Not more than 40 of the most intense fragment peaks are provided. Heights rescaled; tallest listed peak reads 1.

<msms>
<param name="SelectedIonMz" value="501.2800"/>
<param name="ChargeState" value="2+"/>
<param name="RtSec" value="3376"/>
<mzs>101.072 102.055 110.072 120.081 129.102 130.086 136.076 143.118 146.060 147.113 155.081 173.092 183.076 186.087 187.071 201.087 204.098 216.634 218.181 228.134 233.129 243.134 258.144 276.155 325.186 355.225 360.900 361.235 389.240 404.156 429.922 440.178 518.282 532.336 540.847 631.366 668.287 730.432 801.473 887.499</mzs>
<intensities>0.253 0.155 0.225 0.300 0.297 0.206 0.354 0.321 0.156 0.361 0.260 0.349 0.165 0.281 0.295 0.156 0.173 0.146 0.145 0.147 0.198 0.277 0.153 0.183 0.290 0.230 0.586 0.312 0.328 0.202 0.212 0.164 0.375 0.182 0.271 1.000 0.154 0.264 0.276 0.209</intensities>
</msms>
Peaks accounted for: 147.113 -> y1, 276.155 -> y2, 389.240 -> y3, 518.282 -> y4, 631.366 -> y5, 730.432 -> y6, 801.473 -> y7, 201.087 -> b2, 129.102 -> y1-H2O, 130.086 -> y1-NH3, 258.144 -> y2-H2O, 183.076 -> b2-H2O, 102.055 -> a1, 173.092 -> a2
Interpretation: EAAVLELEK (prob. 99%)
Chemical formula: C44H76N10O16 | Calculated mass: 1000.5441 Da | Error: +1.4 ppm | From protein: Tyrosine-protein kinase Fer (Fer, P70451) | Location: 327-335 | Organism: Mus musculus

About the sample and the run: The sample was taken from Mus musculus. Sample conditions: strain: C57BL/10J; extract: SDS lysate, MED FASP LysC and trypsin digest. Protease for the digest: trypsin. Recorded with HCD fragmentation (instrument: Q Exactive HF).